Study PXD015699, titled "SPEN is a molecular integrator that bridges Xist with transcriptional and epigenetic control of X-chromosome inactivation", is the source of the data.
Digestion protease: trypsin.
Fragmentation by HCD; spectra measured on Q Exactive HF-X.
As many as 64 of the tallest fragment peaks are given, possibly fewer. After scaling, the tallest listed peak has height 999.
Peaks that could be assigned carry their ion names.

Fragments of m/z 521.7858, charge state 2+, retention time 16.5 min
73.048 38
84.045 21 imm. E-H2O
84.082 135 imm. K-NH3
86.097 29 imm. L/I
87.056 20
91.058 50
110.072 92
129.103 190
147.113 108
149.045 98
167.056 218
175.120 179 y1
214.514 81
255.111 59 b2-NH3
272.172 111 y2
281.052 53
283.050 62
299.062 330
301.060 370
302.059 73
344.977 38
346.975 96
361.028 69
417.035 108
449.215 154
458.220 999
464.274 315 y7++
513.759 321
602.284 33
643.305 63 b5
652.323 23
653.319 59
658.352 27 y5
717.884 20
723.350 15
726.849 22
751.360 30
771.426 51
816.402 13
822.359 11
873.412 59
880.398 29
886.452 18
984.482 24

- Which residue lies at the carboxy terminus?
  R, arginine.

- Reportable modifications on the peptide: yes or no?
  No reportable modification.

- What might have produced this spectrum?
  DRIEEKPR
Posterior probability: 99%